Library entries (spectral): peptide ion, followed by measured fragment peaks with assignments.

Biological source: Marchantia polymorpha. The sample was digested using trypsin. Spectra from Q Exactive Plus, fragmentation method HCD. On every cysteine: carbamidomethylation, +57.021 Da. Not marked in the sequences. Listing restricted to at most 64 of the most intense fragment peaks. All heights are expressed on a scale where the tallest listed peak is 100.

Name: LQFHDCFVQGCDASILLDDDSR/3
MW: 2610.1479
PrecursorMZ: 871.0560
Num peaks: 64
101.071 18 imm(Q)
110.071 10 imm(H)
120.081 35 imm(F)
129.102 21
133.043 12 imm(C(cam))
136.075 18
147.112 10
169.097 9
171.112 12
175.118 21 y1
183.149 15
199.180 20 int(IL-CO)
201.122 10 int(SI)
211.143 11
226.117 9
227.174 11 int(IL)
233.127 9
242.148 11 b2
262.149 48 y2
272.170 66
284.195 10
377.176 10 y3
389.179 10
460.706 14
461.143 10 int(QGCD)
492.204 15 y4
518.224 10
565.327 12
588.266 8 b9^2
607.229 46 y5
612.288 15
613.254 18
633.863 25
634.365 38
708.331 9
720.313 70 y6
725.906 9
726.319 25
761.917 11
763.942 21
801.336 10 b6
818.452 16
823.927 14
824.332 13 b14-H2O^2
824.454 10
833.399 100 y7
838.890 14
861.959 8
946.488 32 y8
947.473 11
948.401 22 b7
965.459 21
1033.509 42 y9
1047.470 43 b8
1064.493 10
1104.551 21 y10
1105.521 10
1129.644 34
1130.628 15
1175.523 27 b9
1219.555 11
1223.563 28
1295.639 9
1436.594 14
Chance of being right: 0.99

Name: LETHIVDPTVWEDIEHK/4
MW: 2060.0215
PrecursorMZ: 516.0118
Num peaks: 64
102.055 17 imm(E)
110.071 33 imm(H)
120.081 18
129.102 24 y1-H2O
130.065 26
130.086 14 y1-NH3
132.080 10
136.076 6
143.117 28
147.112 19 y1
159.091 100 imm(W)
170.060 7
171.112 10
173.128 10 int(TV-CO)
175.118 10
181.096 11
187.087 8
201.123 29 int(TV)
215.138 21 a2
229.117 8 int(DI)
239.113 9 int(TH)
240.133 7
243.133 10 b2
266.160 14 y2-H2O
284.171 30 y2
296.122 8
352.198 6 int(THI)
368.156 6 int(ETH)
376.683 6 y6-H2O^2
395.200 11 y3-H2O
402.207 36
404.712 9 b7^2
413.212 11 y3
418.260 7
453.243 9 b8^2
470.211 17 y7-NH3^2
478.725 17 y7^2
480.759 6
481.241 24 b4
509.609 9
526.298 15 y4
532.309 7
566.288 14
580.309 6
594.323 12 b5
627.314 8 y10^2
627.803 7
641.324 30 y5
677.320 7
693.392 11 b6
695.333 16
706.349 8
752.356 10 y6-H2O
770.364 33 y6
773.492 8
803.407 16
808.418 27 b7
860.524 11
875.419 8
893.425 6
956.444 42 y7
988.510 12 b9-H2O
1006.509 7 b9
1055.512 8 y8
Chance of being right: 0.99